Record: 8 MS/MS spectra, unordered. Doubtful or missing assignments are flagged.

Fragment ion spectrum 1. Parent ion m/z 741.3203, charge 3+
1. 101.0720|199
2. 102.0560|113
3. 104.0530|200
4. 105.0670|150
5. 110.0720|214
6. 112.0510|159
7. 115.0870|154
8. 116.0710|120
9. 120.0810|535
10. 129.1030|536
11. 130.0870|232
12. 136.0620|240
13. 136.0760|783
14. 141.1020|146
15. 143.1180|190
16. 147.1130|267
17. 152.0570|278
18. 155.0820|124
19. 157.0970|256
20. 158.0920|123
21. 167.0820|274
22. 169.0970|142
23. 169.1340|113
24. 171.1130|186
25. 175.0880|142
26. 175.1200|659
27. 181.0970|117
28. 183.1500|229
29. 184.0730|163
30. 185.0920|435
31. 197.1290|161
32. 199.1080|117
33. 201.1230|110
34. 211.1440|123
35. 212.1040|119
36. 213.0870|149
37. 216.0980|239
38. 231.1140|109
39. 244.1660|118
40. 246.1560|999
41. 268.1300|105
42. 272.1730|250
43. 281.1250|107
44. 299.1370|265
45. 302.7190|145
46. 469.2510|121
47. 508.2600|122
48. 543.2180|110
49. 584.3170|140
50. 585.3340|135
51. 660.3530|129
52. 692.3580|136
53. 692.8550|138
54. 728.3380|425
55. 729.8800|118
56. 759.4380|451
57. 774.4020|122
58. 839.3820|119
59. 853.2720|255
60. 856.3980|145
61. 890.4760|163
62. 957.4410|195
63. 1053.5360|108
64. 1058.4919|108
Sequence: S[Phospho]RDSDETPSNYMGGINSALK
Est. probability: 0.50
Close rivals: SRDS[Phospho]DETPSNYMGGINSALK (confidence 0.20); SRDSDET[Phospho]PSNYMGGINSALK (confidence 0.15)
The fragments leave the site open.
From protein: Vacuolar assembly protein (NCU05902, Q7S403) | Organism: Neurospora crassa
Identified fragments for the leading candidate:
102.0560  imm(E)
104.0530  imm(M)
129.1030  y1-H2O+
130.0870  y1-NH3+
136.0760  imm(Y)
147.1130  y1+
201.1230  y4-NH3++
543.2180  b5-H3PO4+
759.4380  y8+
853.2720  b7-H2O+
890.4760  y9+
1053.5360  y10+

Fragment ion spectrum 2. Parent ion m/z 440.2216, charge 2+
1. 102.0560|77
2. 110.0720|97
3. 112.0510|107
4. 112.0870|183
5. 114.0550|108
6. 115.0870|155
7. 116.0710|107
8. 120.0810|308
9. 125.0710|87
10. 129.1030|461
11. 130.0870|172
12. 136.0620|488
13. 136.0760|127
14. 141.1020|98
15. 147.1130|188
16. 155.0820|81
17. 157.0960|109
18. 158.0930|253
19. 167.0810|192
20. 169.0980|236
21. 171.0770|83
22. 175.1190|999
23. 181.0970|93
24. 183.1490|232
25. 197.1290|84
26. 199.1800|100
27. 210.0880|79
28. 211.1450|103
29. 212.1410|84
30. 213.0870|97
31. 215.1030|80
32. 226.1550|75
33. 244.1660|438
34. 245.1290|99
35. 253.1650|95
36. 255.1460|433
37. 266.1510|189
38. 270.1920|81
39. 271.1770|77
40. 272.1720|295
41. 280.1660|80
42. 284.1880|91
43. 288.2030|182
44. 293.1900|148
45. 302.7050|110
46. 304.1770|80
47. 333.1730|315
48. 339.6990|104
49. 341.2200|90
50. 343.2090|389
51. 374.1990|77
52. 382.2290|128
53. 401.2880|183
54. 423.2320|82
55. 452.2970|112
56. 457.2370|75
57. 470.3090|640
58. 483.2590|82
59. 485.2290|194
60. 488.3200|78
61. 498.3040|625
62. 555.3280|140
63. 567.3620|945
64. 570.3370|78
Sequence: [Acetyl]-ATPS[Phospho]LLR
Est. probability: 0.95
Close rivals: none
Mods: acetylation on the N-terminus and phosphorylation on S4 | Mass error: +2.7 ppm | Backbone bonds with an ion: 5 of 6 | From protein: sn-1,2-diacylglycerol cholinephosphotransferase (NCU03223, V5IQQ1) | Organism: Neurospora crassa
Identified fragments:
112.0870  imm(R-NH3)
114.0550  b1+
158.0930  y1-NH3+
175.1190  y1+
215.1030  b2+
270.1920  y2-H2O+
271.1770  y2-NH3+
284.1880  y5-H3PO4++
288.2030  y2+
333.1730  y5++
401.2880  y3+
470.3090  y4-H3PO4+
567.3620  y5-H3PO4+

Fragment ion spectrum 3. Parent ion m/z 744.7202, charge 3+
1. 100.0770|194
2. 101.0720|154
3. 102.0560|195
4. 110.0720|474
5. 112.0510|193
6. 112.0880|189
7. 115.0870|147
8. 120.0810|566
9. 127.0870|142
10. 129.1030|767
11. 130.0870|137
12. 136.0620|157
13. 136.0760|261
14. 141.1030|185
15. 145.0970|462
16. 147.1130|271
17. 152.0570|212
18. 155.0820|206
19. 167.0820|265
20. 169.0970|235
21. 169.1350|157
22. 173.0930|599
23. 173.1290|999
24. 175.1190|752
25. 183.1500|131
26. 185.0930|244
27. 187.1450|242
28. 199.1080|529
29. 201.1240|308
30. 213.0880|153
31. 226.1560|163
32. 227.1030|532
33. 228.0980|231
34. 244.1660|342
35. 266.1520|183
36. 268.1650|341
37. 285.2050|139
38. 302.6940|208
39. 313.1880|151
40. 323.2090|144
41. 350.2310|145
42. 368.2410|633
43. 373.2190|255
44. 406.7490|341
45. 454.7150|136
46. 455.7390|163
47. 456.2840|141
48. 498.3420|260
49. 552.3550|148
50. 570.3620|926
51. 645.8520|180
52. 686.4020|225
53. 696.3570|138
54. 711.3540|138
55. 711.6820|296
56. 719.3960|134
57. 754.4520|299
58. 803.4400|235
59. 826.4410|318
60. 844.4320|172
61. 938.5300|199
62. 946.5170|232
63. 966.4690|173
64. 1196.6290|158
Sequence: ATLDPEPSVSSVAKVT[Phospho]PPKTK
Est. probability: 0.45
Close rivals: ATLDPEPSVSS[Phospho]VAKVTPPKTK (confidence 0.05); ATLDPEPSVS[Phospho]SVAKVTPPKTK (confidence 0.05); none of these (confidence 0.45)
The fragments leave the site open.
Identified fragments for the leading candidate:
102.0560  imm(E)
129.1030  y1-H2O+
130.0870  y1-NH3+
145.0970  a2+
147.1130  y1+
155.0820  b2-H2O+
173.0930  b2+
268.1650  b3-H2O+
323.2090  internal PPK
456.2840  y4-NH3+
552.3550  y5-H2O+
570.3620  y5+
754.4520  y15-H3PO4++
803.4400  y15++

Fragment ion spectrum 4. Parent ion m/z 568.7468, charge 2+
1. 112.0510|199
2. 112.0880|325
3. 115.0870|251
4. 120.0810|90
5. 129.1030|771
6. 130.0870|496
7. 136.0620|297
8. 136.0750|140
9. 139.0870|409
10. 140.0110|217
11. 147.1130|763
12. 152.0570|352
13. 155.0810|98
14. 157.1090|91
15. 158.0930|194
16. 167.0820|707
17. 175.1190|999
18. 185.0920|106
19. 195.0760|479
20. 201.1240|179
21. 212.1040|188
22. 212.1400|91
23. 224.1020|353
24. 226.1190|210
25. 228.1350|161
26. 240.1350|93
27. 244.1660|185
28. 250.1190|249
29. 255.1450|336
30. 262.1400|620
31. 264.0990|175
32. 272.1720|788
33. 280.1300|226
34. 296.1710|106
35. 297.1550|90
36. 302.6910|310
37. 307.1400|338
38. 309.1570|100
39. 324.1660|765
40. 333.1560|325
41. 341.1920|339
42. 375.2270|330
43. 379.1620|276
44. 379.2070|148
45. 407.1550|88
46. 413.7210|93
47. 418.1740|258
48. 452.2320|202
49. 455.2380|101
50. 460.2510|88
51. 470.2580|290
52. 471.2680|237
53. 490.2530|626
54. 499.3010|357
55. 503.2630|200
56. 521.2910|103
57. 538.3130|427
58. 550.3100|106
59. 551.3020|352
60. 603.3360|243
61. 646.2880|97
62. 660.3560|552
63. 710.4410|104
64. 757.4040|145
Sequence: [Gln->pyro-Glu]-QTS[Phospho]PGIDLDK
Est. probability: 0.80
Close rivals: [Gln->pyro-Glu]-QT[Phospho]SPGIDLDK (confidence 0.20)
The fragments leave the site open.
From protein: Ribosome biogenesis protein Alb1 (NCU01458, A3RNI0) | Organism: Neurospora crassa
Identified fragments for the leading candidate:
129.1030  y1-H2O+
130.0870  y1-NH3+
147.1130  y1+
185.0920  a2+
195.0760  b2-H2O+
262.1400  y2+
375.2270  y3+
379.1620  b4-H3PO4+
379.2070  y7++
413.7210  y8-H3PO4++
490.2530  y4+
603.3360  y5+
660.3560  y6+
757.4040  y7+

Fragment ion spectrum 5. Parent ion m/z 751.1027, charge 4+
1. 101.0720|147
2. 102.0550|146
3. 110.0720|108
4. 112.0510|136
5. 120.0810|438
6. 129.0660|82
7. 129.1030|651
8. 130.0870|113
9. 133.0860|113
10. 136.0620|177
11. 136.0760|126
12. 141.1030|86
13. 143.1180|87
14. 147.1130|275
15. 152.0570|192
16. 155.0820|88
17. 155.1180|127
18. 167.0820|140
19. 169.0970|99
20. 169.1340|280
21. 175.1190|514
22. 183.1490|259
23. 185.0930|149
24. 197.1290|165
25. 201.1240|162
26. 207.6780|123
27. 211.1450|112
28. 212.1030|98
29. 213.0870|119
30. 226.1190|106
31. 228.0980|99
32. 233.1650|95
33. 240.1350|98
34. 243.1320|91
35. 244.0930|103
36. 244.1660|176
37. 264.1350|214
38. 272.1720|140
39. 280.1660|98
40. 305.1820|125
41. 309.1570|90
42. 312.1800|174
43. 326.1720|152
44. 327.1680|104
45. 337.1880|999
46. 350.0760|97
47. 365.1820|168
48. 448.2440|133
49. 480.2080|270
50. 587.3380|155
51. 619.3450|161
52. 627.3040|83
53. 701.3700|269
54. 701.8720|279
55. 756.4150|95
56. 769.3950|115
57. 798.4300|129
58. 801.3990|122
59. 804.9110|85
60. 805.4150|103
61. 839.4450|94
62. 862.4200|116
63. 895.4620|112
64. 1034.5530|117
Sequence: TGS[Phospho]VLPPPS[Phospho]PSASNLPSAGATGPPNPFAPR
Est. probability: 0.20
Close rivals: TGSVLPPPS[Phospho]PSAS[Phospho]NLPSAGATGPPNPFAPR (confidence 0.10); TGSVLPPPS[Phospho]PSASNLPS[Phospho]AGATGPPNPFAPR (confidence 0.05); TGSVLPPPS[Phospho]PS[Phospho]ASNLPSAGATGPPNPFAPR (confidence 0.05); none of these (confidence 0.60)
The fragments leave the site open.
Identified fragments for the leading candidate:
120.0810  imm(F)
175.1190  y1+
228.0980  b3-H3PO4+
272.1720  y2+
327.1680  b4-H3PO4+
448.2440  y8++
587.3380  y5+
701.3700  y6+
798.4300  y7+
895.4620  y8+

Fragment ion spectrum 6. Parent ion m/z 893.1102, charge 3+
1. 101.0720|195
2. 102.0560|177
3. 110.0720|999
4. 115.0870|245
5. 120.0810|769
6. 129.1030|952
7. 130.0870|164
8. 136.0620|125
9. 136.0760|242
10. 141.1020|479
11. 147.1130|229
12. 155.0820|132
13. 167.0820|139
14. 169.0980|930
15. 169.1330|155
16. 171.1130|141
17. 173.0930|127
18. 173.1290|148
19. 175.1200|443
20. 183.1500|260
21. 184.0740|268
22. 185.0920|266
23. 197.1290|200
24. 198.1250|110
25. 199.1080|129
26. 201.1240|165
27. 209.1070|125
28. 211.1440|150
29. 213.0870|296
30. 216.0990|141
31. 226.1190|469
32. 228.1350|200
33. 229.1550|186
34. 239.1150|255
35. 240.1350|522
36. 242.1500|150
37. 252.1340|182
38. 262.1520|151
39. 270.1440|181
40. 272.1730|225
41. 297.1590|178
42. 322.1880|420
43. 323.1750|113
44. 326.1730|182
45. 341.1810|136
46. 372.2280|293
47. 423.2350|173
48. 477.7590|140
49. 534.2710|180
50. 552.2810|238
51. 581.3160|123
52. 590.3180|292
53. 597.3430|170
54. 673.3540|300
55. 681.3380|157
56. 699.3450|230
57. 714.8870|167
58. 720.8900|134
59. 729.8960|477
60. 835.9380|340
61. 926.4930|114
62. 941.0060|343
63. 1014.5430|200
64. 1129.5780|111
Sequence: IAHTEFPIPDIPS[Phospho]PQPPARPSSSR
Est. probability: 0.85
Close rivals: none of these (confidence 0.15)
Mods: phosphorylation on S13 | Mass error: +1.0 ppm | Backbone bonds with an ion: 8 of 23 | From protein: Protein phosphatase 4 core regulatory subunit R2 (NCU00900, Q7SCV4) | Organism: Neurospora crassa
Identified fragments:
101.0720  imm(Q)
102.0560  imm(E)
110.0720  imm(H)
120.0810  imm(F)
175.1200  y1+
262.1520  y2+
322.1880  b3+
323.1750  internal PQP
326.1730  internal IPD
423.2350  b4+
477.7590  y9++
534.2710  b5-H2O+
552.2810  b5+
581.3160  y11-H2O++
590.3180  y11++
673.3540  y13-H3PO4++
681.3380  b6-H2O+
699.3450  b6+
729.8960  y14-H3PO4++
835.9380  y16-H3PO4++
941.0060  y18-H3PO4++
1014.5430  y19-H3PO4++
1129.5780  y21-H3PO4++

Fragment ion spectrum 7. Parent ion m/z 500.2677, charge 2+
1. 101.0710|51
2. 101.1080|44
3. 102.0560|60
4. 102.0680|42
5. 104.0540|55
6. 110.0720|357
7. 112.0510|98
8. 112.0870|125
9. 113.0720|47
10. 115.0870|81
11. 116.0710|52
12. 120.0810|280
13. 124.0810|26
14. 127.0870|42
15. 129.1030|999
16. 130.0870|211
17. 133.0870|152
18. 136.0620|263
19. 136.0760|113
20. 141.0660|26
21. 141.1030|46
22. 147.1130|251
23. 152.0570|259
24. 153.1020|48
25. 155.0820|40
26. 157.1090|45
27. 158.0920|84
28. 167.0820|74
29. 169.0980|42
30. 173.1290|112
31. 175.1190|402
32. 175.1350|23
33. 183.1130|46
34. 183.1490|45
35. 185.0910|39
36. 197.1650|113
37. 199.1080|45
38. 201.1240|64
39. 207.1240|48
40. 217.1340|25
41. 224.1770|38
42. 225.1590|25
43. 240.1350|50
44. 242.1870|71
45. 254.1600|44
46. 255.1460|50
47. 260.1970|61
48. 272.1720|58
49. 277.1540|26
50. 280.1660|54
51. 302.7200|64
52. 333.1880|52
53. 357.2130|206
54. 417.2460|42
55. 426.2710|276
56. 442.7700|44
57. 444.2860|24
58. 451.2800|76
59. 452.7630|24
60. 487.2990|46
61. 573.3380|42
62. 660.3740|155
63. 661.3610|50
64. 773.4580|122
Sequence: KLS[Phospho]FPSLK
Est. probability: 0.70
Close rivals: KLSFPS[Phospho]LK (confidence 0.30)
The fragments leave the site open.
From protein: Peroxin/Ferlin domain-containing protein (NCU04604, Q1K6B6) | Organism: Neurospora crassa
Identified fragments for the leading candidate:
101.1080  a1+
120.0810  imm(F)
129.1030  y1-H2O+
130.0870  y1-NH3+
147.1130  y1+
224.1770  b2-H2O+
225.1590  b2-NH3+
242.1870  b2+
260.1970  y2+
426.2710  y4-H2O+
444.2860  y4+
451.2800  prec-H3PO4++
573.3380  y5-H2O+
660.3740  y6-H3PO4+
773.4580  y7-H3PO4+

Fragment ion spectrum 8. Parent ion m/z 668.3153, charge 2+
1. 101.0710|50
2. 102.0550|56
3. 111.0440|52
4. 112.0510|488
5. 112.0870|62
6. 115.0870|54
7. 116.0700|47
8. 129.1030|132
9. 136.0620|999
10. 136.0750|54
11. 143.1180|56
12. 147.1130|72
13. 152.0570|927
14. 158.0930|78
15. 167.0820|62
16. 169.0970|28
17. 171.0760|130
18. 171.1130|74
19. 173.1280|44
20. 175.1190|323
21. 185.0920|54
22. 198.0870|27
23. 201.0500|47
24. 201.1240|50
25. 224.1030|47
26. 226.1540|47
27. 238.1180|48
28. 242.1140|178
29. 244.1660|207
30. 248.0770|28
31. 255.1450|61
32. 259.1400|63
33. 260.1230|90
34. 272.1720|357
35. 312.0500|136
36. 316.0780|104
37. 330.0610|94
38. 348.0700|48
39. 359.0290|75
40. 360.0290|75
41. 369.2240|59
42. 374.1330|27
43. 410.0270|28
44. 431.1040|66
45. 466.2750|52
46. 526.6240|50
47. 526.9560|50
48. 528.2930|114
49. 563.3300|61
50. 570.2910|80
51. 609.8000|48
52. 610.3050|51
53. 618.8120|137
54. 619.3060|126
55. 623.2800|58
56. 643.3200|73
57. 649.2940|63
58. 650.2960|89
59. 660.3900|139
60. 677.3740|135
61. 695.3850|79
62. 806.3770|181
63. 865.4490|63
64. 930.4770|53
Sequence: TSALS[Phospho]TPGPATPR
Est. probability: 0.55
Close rivals: TSALST[Phospho]PGPATPR (confidence 0.35)
The fragments leave the site open.
From protein: DNA 3'-5' helicase (NCU06438, Q7RYX9) | Organism: Neurospora crassa
Identified fragments for the leading candidate:
112.0870  imm(R-NH3)
158.0930  y1-NH3+
171.0760  b2-H2O+
175.1190  y1+
242.1140  b3-H2O+
255.1450  y2-NH3+
260.1230  b3+
272.1720  y2+
677.3740  y7-H2O+
695.3850  y7+
865.4490  b10-H3PO4+

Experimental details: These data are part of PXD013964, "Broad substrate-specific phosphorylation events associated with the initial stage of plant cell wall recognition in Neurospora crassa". Species sampled: Neurospora crassa. Proteolytic enzyme: trypsin. Spectra were acquired on Q Exactive.